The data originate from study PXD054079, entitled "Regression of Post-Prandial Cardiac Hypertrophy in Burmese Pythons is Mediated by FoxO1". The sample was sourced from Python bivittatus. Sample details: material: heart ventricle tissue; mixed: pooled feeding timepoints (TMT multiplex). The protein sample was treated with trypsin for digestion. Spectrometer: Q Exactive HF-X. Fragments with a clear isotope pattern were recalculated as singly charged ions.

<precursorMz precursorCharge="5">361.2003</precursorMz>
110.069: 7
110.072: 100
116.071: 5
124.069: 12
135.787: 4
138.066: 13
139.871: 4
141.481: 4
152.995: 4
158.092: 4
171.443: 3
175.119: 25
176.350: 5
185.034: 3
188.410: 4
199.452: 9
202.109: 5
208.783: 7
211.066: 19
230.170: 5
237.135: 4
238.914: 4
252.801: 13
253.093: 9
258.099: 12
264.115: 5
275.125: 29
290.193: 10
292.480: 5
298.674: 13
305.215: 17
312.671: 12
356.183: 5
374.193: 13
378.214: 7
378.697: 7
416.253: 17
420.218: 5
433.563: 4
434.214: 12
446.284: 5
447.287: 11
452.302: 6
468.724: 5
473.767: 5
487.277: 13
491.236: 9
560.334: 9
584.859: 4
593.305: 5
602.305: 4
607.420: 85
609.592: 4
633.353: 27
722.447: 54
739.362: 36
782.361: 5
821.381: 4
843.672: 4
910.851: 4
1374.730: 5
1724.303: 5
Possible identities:
1. HHVLHDQNVDK(+304.21)R (very strong)
Formula: C71[13C]7H125N25[15N]2O22
Precursor error: -0.9 ppm
Cleavages seen: 10 of 11
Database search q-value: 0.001
Protein's organism: Python bivittatus
Measured neutral mass: 1800.965 Da
Annotated peaks: 175.119 -> y1; 607.420 -> y2; 722.447 -> y3; 275.125 -> b2; 138.066 -> b2++; 374.193 -> b3; 487.277 -> b4; 312.671 -> b5++; 208.783 -> b5+++; 739.362 -> b6; 434.214 -> b7++; 491.236 -> b8++; 158.092 -> y1-NH3; 356.183 -> b3-H2O; 237.135 -> HV internal; 253.093 -> HD internal; 110.072 -> imm(H); 305.215 -> cleaved tag